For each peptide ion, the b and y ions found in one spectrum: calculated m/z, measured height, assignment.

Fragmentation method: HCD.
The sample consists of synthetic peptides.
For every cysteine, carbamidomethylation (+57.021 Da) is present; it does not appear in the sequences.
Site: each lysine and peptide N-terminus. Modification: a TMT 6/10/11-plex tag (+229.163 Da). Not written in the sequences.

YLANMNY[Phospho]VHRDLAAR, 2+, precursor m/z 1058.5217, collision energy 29
175.119	41	y1
246.156	13	y2
317.193	15	y3
393.234	40	b1
430.277	100	y4
506.318	52	b2
545.304	24	y5
577.355	31	b3
691.398	23	b4
701.405	6	y6
770.348	8	y12(2+)
805.867	14	y13(2+)
822.438	9	b5
838.464	12	y7
843.887	12	b11(2+)
862.409	29	y14(2+)
935.947	10	b13(2+)
936.481	14	b6
937.533	11	y8
971.466	20	b14(2+)
1278.579	7	b8
1686.766	10	b11

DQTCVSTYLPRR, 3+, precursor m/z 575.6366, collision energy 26
175.119	1	y1
428.273	1	y3
576.303	100	y9(2+)
734.334	1	b4
775.895	2	b11(2+)

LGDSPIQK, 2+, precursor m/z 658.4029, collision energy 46
343.254	25	b1
376.276	35	y1
400.276	15	b2
504.334	31	y2
515.303	100	b3
602.335	24	b4
617.418	6	y3
699.387	7	b5
714.471	17	y4
801.503	13	y5
812.472	7	b6
940.530	3	b7
973.552	4	y7

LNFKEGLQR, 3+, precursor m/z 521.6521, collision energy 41
175.119	100	y1
303.178	10	y2
343.254	31	b1
416.262	4	y3
457.297	46	b2
473.283	63	y4
480.295	6	y6(2+)
481.315	41	b4(2+)
545.837	44	b5(2+)
553.830	12	y7(2+)
574.347	95	b6(2+)
602.326	26	y5
604.366	15	b3
610.851	31	y8(2+)
630.889	23	b7(2+)
694.919	30	b8(2+)
959.584	3	y6
1106.652	4	y7
1147.688	1	b6
1220.695	3	y8

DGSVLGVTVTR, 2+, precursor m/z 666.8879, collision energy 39
175.119	100	y1
276.167	12	y2
345.197	42	b1
375.235	9	y3
402.219	13	b2
476.283	9	y4
489.251	44	b3
575.351	3	y5
588.319	63	b4
632.373	21	y6
701.403	40	b5
745.457	18	y7
758.425	83	b6
844.525	6	y8
857.493	30	b7
931.557	7	y9
958.541	20	b8
988.579	47	y10
1057.609	4	b9
1158.657	9	b10

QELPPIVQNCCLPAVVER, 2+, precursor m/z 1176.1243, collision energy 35
175.119	11	y1
304.162	2	y2
358.229	25	b1
403.230	4	y3
487.271	100	b2
502.298	2	y4
600.355	67	b3
670.388	16	y6
697.408	9	b4
783.472	4	y7
827.924	1	y14(2+)
876.450	18	y15(2+)
907.545	7	b6
943.503	3	y8
1006.613	7	b7
1103.534	6	y9
1134.672	4	b8
1217.577	8	y10
1345.635	12	y11
1444.703	11	y12
1557.788	3	y13
1654.840	17	y14
1681.860	2	b12
1751.893	64	y15
1864.977	6	y16
1994.020	4	y17